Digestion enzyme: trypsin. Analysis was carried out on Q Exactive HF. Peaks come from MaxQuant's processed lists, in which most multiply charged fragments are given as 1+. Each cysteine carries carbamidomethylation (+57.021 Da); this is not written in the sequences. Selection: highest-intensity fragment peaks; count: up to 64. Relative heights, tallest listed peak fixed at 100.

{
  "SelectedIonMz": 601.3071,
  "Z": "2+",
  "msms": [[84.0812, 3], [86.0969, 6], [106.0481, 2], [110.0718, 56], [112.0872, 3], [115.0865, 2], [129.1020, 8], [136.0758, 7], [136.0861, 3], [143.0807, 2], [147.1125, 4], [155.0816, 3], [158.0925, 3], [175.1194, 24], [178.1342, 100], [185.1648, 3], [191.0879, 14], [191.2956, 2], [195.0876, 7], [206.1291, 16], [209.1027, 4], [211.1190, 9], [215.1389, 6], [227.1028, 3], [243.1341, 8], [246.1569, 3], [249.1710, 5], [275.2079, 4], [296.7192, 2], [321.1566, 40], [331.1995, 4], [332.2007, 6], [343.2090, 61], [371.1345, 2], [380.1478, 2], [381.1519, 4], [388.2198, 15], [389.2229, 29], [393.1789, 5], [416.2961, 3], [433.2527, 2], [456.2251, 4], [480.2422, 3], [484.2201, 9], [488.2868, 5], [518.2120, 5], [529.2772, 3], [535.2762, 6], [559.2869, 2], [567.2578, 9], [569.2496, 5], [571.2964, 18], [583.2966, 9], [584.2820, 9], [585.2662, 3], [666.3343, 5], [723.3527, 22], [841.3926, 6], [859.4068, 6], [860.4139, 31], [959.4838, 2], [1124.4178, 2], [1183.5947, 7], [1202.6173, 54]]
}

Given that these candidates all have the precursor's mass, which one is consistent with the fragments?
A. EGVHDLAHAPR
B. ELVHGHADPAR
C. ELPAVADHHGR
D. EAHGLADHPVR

Which one? B, ELVHGHADPAR.

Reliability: very high
What each peak is: 86.10 is imm(L/I), 110.07 is imm(H), 112.09 is imm(R-NH3), 158.09 is y1-NH3, 175.12 is y1, 215.14 is a2, 243.13 is b2, 246.16 is y2, 343.21 is y3, 381.15 is internal GHAD, 480.24 is y9²⁺, 529.28 is y5, 666.33 is y6, 723.35 is y7, 841.39 is b8-H2O, 859.41 is b8, 860.41 is y8, 959.48 is y9